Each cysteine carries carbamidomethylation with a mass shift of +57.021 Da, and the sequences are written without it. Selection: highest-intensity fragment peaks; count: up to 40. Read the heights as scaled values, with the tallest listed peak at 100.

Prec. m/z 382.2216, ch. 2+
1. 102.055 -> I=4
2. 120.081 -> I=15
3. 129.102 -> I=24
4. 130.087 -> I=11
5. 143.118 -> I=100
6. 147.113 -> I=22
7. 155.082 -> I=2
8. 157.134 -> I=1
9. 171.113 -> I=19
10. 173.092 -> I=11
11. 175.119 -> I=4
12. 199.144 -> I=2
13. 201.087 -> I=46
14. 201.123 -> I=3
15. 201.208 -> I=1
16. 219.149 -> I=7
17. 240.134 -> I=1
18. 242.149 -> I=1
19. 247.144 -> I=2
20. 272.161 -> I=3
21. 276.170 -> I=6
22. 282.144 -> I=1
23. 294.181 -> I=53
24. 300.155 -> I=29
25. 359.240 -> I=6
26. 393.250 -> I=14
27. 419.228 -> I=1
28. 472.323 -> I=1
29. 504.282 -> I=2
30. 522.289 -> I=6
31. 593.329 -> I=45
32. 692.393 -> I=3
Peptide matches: {"AVAEVFK": "99%"}
PTMs: none
Calculated monoisotopic mass: 762.4276 Da
Bond coverage: 6 of 6
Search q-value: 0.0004
Precursor neutral mass: 762.429 Da
Assigned peaks: 102.055 Imm-E; 120.081 Imm-F; 129.102 y1-H2O; 130.087 y1-NH3; 143.118 a2; 147.113 y1; 171.113 b2; 173.092 int(AE-CO); 201.087 int(AE); 219.149 int(VF-CO); 242.149 b3; 247.144 int(VF); 276.170 y2-H2O; 282.144 int(VAE-H2O); 294.181 y2; 300.155 int(VAE); 393.250 y3; 504.282 y4-H2O; 522.289 y4; 593.329 y5; 692.393 y6

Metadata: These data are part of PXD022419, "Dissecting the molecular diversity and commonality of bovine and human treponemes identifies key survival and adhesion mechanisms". Experimental condition: organism: Treponema pedis; material: cell pellet. Digested with trypsin. Note that the instrument was Q Exactive.